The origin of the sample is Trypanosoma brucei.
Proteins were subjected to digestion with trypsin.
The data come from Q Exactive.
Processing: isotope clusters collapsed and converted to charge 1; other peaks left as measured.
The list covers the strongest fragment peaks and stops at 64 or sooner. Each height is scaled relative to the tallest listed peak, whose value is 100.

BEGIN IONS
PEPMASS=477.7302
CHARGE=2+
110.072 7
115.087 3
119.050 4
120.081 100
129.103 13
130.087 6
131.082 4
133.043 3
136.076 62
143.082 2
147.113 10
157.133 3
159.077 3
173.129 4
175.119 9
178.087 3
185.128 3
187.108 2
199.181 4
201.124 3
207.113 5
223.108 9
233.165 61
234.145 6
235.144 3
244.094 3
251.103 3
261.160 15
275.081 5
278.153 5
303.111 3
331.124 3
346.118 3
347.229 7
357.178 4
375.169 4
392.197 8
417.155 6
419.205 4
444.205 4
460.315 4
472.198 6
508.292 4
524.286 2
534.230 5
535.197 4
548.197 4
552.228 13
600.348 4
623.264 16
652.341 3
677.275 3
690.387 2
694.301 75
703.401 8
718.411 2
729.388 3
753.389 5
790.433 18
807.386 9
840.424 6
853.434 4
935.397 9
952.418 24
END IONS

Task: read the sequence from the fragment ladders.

Given a precursor m/z of 477.7302 and a charge of 2+, the neutral mass equals 953.446 Da.

y series from the C-terminal end, starting value H2O + H+ (19.018):
y1 147.113: +128.095 = K
y2 278.153: +131.040 = M
y3 392.197: +114.044 = N
y4 552.228: +160.031 = C(+57.02)
y5 623.264: +71.036 = A
y6 694.301: +71.037 = A
y7 807.386: +113.085 = L/I
Last y ion to MH+: 147.07 = F

The peptide matched here is FLAAC[+57.0215]NMK; its mass is calculated as 953.446 Da. Caveat: nothing in these steps tells L from I.

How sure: 99%
Fragment matches: 115.087: int AA-CO; 120.081: imm(F); 129.103: y1-H2O; 130.087: y1-NH3; 133.043: imm(C(cam)); 143.082: int AA; 147.113: y1; 157.133: int LA-CO; 185.128: int LA; 233.165: a2; 261.160: b2; 275.081: int C[+57.0215]N; 278.153: y2; 303.111: int AAC[+57.0215]; 346.118: int AC[+57.0215]N; 375.169: y3-NH3; 392.197: y3; 417.155: int AAC[+57.0215]N; 535.197: y4-NH3; 552.228: y4; 623.264: y5; 677.275: y6-NH3; 694.301: y6; 807.386: y7